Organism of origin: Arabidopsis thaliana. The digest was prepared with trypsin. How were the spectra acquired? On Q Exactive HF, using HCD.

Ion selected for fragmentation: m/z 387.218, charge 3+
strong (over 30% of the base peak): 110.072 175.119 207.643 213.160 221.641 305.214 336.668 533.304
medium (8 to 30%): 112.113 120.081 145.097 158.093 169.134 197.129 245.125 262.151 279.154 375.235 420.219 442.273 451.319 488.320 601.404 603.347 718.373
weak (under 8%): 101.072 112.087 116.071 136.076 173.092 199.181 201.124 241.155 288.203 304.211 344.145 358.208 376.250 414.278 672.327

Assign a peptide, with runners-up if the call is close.
(tmtpro)-HDDLLSR
Certainty: 0.99

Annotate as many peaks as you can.
ion	m/z
y1	175.119
y2	262.151
y3	375.235
y4	488.320
y5	603.347
y6	718.373
b1	442.273
b1++	221.641
b2++	279.154
b3	672.327
b3++	336.668
y1-NH3	158.093
y2-NH3	245.125
y3-NH3	358.208
a1	414.278
int(LS)	201.124
int(DDL)	344.145
imm. H	110.072
imm. R-NH3	112.087
tag ion	305.214

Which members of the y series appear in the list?
y1, y2, y3, y4, y5 and y6.

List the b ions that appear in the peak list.
b1, b2 and b3.